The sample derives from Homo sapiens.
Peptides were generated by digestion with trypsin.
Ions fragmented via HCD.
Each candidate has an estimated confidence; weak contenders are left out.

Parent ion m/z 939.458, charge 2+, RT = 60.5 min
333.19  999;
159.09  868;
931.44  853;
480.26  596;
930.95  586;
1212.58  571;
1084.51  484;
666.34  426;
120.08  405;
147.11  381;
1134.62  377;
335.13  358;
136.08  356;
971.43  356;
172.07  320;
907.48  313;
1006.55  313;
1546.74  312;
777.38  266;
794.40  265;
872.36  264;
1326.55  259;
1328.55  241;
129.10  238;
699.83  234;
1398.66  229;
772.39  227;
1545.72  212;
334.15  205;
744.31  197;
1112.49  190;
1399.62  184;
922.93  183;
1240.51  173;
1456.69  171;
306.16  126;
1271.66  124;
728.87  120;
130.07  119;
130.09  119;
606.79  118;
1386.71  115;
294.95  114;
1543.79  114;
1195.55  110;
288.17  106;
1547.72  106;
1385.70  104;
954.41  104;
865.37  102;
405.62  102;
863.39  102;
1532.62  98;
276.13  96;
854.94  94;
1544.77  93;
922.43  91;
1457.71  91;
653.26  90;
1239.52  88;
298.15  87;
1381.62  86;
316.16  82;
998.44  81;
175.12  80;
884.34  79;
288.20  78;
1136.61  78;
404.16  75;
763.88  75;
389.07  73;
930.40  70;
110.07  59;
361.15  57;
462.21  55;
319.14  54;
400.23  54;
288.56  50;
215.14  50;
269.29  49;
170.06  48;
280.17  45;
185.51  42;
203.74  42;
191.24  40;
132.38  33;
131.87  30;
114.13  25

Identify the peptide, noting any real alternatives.
- NGYSANHQVIQWFWK 99%

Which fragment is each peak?
147.11 (y1); 333.19 (y2); 480.26 (y3); 666.34 (y4); 794.40 (y5); 907.48 (y6); 1006.55 (y7); 1134.62 (y8); 1271.66 (y9); 1385.70 (y10); 728.87 (y11++); 1543.79 (y12); 772.39 (y12++); 172.07 (b2); 335.13 (b3); 744.31 (b7); 872.36 (b8); 971.43 (b9); 1084.51 (b10); 1212.58 (b11); 606.79 (b11++); 1398.66 (b12); 699.83 (b12++); 1545.72 (b13); 129.10 (y1-H2O); 130.09 (y1-NH3); 316.16 (y2-NH3); 763.88 (y12-NH3++); 404.16 (b4-H2O); 954.41 (b9-NH3); 1195.55 (b11-NH3); 1381.62 (b12-NH3); 930.95 (precursor-NH3++); 306.16 (int(WF-CO)); 334.15 (int(WF)); 462.21 (int(QWF)); 110.07 (imm(H)); 120.08 (imm(F)); 136.08 (imm(Y)); 159.09 (imm(W)); 931.44 (precursor-NH3++ isotope); 1386.71 (y10 isotope); 1546.74 (b13 isotope)

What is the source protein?
E3 ubiquitin-protein ligase NEDD4 (NEDD4, P46934), residues 1215 to 1229.

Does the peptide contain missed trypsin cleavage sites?
Missed cleavages: none.